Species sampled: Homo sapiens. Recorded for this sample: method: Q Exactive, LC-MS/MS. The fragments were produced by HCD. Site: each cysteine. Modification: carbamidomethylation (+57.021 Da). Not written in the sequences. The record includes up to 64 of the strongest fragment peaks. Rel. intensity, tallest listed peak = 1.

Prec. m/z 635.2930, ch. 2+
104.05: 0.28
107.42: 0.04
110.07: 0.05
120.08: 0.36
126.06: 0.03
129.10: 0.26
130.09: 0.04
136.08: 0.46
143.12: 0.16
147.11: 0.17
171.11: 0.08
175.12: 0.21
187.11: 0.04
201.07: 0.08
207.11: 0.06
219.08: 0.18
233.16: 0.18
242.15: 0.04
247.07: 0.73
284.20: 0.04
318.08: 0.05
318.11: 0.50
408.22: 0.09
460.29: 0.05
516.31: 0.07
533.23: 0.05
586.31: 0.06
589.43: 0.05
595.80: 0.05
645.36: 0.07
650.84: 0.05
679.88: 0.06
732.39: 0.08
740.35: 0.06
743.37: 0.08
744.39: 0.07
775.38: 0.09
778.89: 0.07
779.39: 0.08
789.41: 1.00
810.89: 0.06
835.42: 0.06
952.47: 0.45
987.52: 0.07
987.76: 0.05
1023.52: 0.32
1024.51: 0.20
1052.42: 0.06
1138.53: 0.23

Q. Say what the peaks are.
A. {"104.05": "immonium M", "136.08": "immonium Y", "175.12": "y1", "219.08": "a2", "247.07": "b2", "318.11": "b3", "516.31": "y4", "645.36": "y5", "732.39": "y6", "789.41": "y7", "952.47": "y8", "1023.52": "y9", "1138.53": "y10"}

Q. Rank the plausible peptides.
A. MDAYGSELVER
Chance of being right: 0.99

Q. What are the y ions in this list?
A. y1, y4, y5, y6, y7, y8, y9 and y10.

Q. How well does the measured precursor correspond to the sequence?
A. The theoretical m/z is 635.2926, which gives an error of +0.6 ppm.